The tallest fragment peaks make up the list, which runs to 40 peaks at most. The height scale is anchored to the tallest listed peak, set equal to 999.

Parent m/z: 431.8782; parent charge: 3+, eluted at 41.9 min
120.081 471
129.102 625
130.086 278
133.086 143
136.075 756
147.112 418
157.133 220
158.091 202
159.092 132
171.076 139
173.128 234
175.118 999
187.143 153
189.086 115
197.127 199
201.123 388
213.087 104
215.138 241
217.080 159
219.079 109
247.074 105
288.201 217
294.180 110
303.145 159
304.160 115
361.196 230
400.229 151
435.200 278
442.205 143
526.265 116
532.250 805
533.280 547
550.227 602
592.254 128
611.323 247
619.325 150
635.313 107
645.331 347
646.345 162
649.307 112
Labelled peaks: y(1)+ +R at 175.12, y(2)+ +E at 304.16, y(3)+ +M at 435.20, y(4)+ +D at 550.23, b(4)+ at 532.25, b(5)+ +L at 645.33, y(1)-NH3+ at 158.09, b(2)-NH3+ at 303.15, int(PD) at 213.09, int(DM-CO) at 219.08, int(DM) at 247.07, imm(Y) at 136.08
Best match: YRPDLVDMER
Match confidence: firm, 99%
PTMs: none
Theoretical neutral mass: 1292.6183 Da
Error: -4.3 ppm
Bonds covered: 6 of 9
Source protein: Microtubule-actin cross-linking factor 1, isoforms 1/2/3/4 (Macf1, Q9QXZ0)
Measured neutral mass: 1292.613 Da

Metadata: The biological source of the sample is Mus musculus. The sample: material: male germ cells; fraction: fraction 1. Digested with trypsin. Fragmentation by HCD; spectra measured on Q Exactive HF.